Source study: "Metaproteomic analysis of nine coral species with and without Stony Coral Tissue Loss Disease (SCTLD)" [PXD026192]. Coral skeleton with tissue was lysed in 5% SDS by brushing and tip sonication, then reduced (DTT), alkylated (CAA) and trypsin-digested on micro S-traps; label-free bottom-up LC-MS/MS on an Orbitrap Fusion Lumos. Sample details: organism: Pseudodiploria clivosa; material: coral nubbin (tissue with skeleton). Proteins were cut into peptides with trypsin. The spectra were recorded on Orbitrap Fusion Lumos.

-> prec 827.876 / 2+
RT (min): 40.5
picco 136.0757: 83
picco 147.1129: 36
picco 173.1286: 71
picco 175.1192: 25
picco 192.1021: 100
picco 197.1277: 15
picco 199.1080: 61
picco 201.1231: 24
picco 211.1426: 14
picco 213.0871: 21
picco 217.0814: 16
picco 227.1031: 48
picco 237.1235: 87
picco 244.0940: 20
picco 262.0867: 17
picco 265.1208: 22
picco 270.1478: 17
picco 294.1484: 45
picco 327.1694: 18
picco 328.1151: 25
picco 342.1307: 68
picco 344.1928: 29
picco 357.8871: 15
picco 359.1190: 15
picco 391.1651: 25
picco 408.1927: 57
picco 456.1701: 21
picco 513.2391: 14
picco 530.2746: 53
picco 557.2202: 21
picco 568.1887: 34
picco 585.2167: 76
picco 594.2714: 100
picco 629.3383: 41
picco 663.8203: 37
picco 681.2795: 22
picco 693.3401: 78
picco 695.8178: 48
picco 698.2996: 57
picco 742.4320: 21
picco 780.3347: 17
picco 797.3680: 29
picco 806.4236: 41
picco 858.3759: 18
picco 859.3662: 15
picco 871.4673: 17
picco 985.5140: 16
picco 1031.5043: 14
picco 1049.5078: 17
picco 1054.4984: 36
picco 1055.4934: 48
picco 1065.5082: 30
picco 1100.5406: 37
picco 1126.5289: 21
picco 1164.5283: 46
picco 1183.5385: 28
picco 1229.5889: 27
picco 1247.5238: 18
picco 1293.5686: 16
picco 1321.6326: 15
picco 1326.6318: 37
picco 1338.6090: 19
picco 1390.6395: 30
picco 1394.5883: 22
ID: YTPEDNEIVWNM[Oxidation]K (0.99)
Mods: oxidation on M12
Monoisotopic mass: 1653.7345 Da
Share of listed intensity explained: 58%
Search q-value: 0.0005
Observed mass: 1653.737 Da
Residues the ladder does not order: Y1-T2, N6-E7
Ion assignments: 136.0757: imm(Y), 147.1129: y1, 237.1235: a2, 265.1208: b2, 294.1484: y2, 342.1307: PED internal, 344.1928: y3-CH4SO, 359.1190: EDN internal, 391.1651: y3-NH3, 408.1927: y3, 456.1701: PEDN internal, 530.2746: y4-CH4SO, 585.2167: PEDNE internal, 594.2714: y4, 629.3383: y5-CH4SO, 663.8203: y11-CH4SO^2+, 693.3401: y5, 695.8178: y11^2+, 698.2996: PEDNEI internal, 806.4236: y6, 871.4673: y7-CH4SO, 985.5140: y8-CH4SO, 1031.5043: y8-H2O, 1049.5078: y8, 1100.5406: y9-CH4SO, 1164.5283: y9, 1229.5889: y10-CH4SO, 1293.5686: y10, 1326.6318: y11-CH4SO, 1390.6395: y11